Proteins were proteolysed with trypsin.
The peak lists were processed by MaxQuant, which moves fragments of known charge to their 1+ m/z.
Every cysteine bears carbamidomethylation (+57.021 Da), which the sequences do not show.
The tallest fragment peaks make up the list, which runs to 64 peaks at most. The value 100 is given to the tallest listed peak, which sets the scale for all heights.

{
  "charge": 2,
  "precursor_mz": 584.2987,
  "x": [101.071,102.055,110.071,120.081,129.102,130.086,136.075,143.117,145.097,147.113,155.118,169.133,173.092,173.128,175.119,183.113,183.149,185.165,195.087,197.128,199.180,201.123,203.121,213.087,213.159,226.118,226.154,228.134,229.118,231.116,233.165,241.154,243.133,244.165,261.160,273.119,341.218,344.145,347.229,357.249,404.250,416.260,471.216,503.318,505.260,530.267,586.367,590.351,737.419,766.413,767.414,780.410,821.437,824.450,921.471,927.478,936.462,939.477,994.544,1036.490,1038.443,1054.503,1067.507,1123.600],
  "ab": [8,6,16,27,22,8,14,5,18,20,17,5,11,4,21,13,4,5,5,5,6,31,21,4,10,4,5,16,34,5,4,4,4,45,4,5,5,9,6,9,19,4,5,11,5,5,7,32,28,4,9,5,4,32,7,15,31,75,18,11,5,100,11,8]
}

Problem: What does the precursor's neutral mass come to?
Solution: Computed: 1166.583 Da. Method: (m/z − 1.00728) × 2.

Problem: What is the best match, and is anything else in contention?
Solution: {"IDDSFSVGSLK": "99%"}

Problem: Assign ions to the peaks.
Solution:
1054.50,y10
939.48,y9
229.12,b2
590.35,y6
824.45,y8
201.12,a2
737.42,y7
120.08,immonium F
129.10,y1-H2O
147.11,y1
404.25,y4
503.32,y5
1036.49,y10-H2O
344.15,b3
130.09,y1-NH3
921.47,y9-H2O
347.23,y3

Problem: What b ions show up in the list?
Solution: b2 and b3.